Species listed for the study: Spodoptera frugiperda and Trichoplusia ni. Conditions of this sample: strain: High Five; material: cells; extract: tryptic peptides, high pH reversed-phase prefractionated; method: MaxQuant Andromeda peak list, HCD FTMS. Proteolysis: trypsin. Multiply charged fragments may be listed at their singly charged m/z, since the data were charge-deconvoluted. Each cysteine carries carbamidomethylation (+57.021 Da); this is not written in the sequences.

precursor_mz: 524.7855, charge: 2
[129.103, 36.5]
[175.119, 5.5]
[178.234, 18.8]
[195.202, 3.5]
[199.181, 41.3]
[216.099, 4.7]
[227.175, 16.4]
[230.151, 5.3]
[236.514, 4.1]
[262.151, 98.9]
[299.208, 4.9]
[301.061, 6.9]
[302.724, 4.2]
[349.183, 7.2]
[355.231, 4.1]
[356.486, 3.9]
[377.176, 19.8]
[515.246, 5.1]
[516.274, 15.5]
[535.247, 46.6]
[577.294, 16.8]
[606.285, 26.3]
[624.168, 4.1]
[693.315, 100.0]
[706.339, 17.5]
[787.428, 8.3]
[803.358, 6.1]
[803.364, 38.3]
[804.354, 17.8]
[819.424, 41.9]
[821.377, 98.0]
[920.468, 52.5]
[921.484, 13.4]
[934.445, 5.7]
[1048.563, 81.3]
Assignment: KTIESIN[Deamidated]SR
Confidence: 99%
Not ruled out: none found
Modifications: deamidation on N7 | Chemical formula: C43H77N13O17 | Precursor error: +0.4 ppm | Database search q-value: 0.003
Fragment assignments: y(1)+ 175.119, b(2)+ 230.151, y(2)+ 262.151, y(3)+ 377.176, precursor-NH3++ 516.274, y(5)+ 577.294, y(6)+ 706.339, b(7)+ 787.428, y(7)+ 819.424, y(8)+ 920.468, precursor+ 1048.563